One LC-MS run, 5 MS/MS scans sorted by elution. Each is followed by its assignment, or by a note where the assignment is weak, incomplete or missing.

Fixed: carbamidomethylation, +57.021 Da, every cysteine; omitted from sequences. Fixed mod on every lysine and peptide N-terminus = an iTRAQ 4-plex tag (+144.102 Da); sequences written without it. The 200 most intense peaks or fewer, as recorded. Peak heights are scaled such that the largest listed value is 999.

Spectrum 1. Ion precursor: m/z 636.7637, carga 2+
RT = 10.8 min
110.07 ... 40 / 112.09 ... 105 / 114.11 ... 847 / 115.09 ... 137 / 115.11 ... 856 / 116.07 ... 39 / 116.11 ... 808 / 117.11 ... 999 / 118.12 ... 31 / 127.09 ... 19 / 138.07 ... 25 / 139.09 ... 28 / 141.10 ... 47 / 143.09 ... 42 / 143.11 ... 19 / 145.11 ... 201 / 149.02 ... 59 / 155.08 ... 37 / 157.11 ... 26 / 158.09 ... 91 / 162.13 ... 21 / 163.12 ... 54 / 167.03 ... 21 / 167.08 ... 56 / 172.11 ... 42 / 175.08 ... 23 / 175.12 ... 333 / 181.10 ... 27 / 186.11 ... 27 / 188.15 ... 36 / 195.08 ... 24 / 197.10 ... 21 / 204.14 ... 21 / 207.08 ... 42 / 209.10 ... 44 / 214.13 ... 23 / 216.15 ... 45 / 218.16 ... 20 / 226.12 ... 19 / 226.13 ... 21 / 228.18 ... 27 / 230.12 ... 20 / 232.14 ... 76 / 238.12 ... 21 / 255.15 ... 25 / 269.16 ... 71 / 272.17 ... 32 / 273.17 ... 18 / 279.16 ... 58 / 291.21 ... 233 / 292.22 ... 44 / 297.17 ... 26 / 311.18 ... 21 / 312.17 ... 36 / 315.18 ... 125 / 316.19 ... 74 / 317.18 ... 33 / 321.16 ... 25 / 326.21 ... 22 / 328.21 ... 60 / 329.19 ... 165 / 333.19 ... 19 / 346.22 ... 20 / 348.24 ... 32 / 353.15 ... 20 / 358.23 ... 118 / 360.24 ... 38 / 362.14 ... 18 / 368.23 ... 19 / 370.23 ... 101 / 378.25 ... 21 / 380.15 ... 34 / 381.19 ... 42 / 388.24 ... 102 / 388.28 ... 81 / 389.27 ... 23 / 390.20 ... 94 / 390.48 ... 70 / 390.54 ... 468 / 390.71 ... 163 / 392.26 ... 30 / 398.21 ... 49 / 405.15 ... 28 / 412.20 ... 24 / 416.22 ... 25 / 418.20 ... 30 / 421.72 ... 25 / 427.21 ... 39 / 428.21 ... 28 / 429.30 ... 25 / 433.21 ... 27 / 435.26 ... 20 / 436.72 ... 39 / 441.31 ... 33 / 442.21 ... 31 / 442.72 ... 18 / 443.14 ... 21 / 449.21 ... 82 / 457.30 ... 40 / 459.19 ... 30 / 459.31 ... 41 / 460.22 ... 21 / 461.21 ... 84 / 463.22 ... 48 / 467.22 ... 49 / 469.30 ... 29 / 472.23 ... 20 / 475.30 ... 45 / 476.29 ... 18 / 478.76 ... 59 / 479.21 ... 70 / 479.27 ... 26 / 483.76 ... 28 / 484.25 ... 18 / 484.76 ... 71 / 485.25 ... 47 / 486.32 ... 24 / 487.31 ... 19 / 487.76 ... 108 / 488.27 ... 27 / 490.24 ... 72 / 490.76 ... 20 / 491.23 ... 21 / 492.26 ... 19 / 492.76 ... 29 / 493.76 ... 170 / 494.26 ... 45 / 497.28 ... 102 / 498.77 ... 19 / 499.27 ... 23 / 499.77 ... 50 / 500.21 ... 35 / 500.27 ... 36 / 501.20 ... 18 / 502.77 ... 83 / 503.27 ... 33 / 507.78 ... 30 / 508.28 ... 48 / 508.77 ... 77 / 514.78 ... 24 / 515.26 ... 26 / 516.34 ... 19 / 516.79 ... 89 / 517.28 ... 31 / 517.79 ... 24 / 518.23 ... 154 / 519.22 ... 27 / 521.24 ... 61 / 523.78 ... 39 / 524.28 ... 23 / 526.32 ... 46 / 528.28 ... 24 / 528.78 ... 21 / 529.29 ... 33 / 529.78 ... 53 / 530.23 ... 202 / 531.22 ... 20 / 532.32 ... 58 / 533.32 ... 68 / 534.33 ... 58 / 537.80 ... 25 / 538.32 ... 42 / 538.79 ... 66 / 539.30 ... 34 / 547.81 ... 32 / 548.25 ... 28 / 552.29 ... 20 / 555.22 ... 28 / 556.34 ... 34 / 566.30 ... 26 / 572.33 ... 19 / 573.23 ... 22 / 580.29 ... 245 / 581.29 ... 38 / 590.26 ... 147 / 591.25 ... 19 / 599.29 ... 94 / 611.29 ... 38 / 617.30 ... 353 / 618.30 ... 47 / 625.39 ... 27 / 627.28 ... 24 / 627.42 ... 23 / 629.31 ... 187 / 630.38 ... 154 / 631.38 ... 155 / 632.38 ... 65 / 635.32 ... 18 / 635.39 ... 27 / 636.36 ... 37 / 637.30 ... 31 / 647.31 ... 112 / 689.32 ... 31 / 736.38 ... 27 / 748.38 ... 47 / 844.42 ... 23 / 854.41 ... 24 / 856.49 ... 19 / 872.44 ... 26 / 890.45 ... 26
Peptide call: unidentified

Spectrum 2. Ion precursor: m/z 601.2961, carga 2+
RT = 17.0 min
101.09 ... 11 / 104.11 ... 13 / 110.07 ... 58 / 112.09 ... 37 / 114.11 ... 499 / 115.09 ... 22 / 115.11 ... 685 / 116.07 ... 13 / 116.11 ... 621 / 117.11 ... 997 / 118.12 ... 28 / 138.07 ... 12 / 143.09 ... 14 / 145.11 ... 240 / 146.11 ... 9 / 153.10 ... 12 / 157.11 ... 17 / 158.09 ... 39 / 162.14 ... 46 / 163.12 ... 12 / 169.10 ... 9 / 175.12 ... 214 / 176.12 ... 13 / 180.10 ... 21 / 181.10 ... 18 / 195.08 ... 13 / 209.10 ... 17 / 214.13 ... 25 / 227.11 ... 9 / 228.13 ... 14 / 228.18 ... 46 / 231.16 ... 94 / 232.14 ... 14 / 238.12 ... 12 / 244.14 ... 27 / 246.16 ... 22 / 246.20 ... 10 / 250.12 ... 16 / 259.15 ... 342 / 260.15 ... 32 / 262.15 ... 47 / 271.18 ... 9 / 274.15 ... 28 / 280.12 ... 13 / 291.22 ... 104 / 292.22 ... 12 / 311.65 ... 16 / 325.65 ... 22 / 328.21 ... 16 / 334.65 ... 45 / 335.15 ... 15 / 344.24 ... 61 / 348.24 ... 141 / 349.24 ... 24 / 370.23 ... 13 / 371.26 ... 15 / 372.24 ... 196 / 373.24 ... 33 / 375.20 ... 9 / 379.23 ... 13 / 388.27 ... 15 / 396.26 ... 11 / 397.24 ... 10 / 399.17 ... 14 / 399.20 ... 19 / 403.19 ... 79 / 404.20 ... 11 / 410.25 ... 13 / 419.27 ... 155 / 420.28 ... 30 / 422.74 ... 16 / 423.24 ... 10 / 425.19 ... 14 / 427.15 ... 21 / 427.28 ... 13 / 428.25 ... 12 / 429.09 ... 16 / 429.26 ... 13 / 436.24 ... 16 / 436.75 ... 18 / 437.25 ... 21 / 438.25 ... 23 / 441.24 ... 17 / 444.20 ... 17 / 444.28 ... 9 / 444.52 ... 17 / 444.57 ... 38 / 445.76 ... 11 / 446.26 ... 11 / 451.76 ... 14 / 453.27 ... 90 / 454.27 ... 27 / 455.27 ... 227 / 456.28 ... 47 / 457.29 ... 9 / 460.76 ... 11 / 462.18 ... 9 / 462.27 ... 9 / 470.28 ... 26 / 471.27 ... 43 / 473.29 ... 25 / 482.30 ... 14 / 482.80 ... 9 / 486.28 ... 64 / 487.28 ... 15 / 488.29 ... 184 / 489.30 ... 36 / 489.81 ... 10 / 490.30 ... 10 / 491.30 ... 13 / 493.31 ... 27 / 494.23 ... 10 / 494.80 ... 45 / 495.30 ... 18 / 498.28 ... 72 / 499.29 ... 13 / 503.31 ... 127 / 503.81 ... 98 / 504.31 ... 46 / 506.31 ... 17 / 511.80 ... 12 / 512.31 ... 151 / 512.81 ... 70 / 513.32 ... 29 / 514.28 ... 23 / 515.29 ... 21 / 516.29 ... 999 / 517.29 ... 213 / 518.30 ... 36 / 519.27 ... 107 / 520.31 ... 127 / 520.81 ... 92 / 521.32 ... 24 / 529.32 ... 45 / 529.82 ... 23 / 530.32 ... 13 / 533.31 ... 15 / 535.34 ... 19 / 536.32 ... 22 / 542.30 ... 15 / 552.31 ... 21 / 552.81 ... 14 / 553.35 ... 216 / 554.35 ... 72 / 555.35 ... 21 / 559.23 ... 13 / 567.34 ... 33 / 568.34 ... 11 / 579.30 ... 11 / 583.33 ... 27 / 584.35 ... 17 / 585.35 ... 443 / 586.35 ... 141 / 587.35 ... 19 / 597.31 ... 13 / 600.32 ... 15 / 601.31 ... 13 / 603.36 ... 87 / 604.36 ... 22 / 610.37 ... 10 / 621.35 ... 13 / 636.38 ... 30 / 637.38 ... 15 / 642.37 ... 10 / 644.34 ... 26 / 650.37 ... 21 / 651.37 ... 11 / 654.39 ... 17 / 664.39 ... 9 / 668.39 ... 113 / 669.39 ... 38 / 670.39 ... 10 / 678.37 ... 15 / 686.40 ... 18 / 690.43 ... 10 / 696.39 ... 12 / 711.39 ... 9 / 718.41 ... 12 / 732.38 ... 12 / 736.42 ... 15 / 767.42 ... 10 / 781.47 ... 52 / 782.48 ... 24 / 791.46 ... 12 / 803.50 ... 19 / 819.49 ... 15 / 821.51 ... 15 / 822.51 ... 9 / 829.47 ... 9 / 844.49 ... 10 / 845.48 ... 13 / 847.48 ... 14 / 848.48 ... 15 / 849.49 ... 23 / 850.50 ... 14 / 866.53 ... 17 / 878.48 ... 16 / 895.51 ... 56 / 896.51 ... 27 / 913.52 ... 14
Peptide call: NLM[Oxidation]PS[Phospho]AGK [0.70]
Labelled peaks:
114.11,tag reporter
115.11,tag reporter
116.11,tag reporter
117.11,tag reporter
118.12,tag reporter 13C
145.11,tag ion
146.11,tag ion 13C
231.16,a1
259.15,b1
260.15,b1 13C
291.22,y1
292.22,y1 13C
344.24,a2
348.24,y2
349.24,y2 13C
372.24,b2
373.24,b2 13C
419.27,y3
420.28,y3 13C
455.27,b3-64
456.28,b3-64 13C
488.29,y4-98
489.30,y4-98 13C
490.30,y4-98 13C2
519.27,b3
552.31,precursor-98^2
552.81,precursor-98^2 13C
585.35,y5-98
586.35,y5-98 13C
587.35,y5-98 13C2
732.38,y6-98

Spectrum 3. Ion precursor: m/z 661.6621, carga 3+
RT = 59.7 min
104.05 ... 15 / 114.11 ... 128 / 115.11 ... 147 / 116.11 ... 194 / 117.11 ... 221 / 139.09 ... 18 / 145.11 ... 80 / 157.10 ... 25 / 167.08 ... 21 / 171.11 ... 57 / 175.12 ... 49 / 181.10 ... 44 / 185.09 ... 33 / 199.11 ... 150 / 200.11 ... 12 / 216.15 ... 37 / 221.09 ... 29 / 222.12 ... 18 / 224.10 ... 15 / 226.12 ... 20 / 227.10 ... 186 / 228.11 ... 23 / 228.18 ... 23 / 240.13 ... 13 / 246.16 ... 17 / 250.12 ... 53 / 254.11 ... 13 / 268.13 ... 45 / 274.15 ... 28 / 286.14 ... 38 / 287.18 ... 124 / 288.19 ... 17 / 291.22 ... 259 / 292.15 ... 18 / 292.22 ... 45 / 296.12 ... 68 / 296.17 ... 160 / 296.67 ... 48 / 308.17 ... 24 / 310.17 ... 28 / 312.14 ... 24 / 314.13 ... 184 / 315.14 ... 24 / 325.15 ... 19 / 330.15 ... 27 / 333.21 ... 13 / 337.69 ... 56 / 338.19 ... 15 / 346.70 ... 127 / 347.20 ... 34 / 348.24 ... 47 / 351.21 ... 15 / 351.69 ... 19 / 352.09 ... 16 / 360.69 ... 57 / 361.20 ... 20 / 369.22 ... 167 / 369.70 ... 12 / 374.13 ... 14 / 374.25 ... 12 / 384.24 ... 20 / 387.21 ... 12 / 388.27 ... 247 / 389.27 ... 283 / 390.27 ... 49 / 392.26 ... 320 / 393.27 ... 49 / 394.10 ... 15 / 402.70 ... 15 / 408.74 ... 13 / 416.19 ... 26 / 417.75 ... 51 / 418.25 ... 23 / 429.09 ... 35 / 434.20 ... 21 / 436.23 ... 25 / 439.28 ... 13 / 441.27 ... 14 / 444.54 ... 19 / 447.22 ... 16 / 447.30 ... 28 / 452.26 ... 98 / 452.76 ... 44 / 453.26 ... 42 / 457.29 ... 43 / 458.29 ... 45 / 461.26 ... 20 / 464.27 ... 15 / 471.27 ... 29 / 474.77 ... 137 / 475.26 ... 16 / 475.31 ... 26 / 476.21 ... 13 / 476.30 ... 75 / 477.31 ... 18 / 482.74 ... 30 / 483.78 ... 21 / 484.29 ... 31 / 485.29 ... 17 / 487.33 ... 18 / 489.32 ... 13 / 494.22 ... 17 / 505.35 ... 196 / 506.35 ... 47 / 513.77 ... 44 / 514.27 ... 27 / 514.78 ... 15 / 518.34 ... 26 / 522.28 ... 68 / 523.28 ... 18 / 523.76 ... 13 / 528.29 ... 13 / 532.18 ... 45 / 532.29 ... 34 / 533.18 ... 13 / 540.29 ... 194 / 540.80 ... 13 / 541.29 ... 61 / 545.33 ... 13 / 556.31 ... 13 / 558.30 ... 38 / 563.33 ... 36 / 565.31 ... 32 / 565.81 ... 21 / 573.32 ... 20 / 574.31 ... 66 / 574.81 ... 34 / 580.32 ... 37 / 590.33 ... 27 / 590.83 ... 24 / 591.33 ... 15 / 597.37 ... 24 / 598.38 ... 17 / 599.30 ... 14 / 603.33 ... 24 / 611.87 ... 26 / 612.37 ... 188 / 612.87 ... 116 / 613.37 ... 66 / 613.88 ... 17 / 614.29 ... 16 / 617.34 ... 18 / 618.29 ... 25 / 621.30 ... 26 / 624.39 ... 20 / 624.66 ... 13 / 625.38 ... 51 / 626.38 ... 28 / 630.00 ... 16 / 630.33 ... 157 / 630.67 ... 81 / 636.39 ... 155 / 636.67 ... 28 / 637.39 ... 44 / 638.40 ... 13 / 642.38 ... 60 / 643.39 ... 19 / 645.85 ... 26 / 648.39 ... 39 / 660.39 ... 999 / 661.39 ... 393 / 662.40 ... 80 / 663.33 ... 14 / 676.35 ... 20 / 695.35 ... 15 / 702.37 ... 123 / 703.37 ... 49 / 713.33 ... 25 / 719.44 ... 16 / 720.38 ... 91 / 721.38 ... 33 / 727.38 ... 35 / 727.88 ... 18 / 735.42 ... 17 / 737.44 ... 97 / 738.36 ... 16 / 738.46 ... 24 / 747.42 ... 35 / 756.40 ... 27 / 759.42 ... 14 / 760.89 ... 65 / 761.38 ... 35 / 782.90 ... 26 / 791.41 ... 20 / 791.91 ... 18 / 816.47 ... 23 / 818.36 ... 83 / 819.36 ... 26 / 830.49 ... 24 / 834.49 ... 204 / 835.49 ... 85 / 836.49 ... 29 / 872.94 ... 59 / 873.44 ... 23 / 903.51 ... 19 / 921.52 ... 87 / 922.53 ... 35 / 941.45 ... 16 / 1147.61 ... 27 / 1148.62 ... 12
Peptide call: unidentified

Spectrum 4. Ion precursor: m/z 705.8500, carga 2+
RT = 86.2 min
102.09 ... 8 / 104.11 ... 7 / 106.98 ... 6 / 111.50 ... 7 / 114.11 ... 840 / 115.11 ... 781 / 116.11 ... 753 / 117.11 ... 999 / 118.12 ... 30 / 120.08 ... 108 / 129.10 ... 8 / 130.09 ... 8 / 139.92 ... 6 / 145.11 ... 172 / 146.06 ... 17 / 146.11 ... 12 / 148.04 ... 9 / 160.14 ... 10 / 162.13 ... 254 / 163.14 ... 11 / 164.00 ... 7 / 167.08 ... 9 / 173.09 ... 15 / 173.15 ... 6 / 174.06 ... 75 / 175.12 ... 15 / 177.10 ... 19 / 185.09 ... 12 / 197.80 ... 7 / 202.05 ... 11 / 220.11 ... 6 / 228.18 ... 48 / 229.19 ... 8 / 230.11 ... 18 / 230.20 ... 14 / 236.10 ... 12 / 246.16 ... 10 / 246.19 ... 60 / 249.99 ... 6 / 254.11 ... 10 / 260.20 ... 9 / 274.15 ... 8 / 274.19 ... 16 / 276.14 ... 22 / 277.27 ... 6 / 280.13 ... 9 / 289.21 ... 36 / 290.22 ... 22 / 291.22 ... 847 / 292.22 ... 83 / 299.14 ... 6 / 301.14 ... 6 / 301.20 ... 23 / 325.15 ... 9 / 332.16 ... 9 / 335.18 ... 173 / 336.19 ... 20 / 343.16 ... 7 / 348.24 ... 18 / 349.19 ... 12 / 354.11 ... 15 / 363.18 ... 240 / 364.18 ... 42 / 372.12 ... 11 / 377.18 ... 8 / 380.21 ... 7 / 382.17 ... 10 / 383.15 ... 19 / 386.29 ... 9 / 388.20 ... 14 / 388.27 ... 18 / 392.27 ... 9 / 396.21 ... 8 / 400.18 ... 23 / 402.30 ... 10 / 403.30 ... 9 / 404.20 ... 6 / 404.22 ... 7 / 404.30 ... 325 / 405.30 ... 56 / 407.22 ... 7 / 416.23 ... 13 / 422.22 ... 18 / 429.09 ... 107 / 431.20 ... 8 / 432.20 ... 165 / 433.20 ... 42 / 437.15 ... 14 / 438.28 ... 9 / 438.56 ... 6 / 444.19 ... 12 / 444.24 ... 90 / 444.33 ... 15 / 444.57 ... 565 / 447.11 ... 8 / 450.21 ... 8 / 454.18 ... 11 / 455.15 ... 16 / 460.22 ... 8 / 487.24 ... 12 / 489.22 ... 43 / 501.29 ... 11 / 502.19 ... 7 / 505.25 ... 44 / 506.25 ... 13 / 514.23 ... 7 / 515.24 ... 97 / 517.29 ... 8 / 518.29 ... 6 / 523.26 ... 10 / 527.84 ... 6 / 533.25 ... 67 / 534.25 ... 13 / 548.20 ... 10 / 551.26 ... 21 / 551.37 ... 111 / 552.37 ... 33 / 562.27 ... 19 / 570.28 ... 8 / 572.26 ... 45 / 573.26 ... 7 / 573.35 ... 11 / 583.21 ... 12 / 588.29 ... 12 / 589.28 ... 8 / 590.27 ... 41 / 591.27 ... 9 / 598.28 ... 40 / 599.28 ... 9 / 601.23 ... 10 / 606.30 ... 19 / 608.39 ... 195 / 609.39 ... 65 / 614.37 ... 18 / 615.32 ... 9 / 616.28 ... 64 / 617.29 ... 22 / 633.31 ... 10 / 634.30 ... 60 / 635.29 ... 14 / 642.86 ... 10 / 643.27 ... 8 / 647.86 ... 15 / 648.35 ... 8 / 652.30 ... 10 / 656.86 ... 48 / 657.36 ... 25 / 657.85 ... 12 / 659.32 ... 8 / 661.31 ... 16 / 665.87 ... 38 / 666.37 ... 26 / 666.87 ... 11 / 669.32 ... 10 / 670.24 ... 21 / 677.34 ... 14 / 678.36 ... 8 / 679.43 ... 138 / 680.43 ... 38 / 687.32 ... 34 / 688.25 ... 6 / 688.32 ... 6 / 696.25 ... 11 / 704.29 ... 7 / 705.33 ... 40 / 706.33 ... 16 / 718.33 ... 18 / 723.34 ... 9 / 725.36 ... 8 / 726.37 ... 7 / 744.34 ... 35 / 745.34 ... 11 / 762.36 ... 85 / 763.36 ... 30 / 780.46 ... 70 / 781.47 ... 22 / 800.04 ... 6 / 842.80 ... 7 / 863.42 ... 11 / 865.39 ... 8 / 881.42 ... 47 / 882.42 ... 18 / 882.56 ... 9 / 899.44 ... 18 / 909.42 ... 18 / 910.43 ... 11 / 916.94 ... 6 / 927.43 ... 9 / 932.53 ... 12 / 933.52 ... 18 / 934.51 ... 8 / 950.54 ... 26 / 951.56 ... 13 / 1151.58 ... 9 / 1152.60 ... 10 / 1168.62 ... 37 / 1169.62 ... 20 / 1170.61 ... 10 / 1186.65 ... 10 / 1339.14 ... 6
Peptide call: no reliable match

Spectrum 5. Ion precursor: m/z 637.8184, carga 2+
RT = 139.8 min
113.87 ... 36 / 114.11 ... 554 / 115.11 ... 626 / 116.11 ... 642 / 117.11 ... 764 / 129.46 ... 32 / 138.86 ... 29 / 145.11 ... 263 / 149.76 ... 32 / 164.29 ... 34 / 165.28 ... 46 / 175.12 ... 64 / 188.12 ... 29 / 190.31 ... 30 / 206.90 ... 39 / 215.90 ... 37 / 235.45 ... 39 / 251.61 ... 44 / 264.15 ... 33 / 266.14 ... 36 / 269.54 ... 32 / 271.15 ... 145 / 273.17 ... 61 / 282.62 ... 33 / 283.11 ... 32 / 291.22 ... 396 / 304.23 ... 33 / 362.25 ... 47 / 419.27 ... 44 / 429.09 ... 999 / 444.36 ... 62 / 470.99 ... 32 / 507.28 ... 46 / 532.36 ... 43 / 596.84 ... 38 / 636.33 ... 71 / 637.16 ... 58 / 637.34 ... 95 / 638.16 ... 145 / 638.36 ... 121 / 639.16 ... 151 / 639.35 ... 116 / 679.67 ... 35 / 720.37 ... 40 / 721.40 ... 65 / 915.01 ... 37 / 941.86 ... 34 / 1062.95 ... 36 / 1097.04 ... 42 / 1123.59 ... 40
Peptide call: no reliable match

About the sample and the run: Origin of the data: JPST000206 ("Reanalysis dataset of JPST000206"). Derived from Homo sapiens. Sample conditions: strain: HCT116; material: cells; extract: IMAC phosphopeptide enrichment; itraq mix: metastatic clone (116, 117) and non-metastatic parent clone (114, 115). Proteolytic enzyme: trypsin. Instrument | LTQ Orbitrap Velos.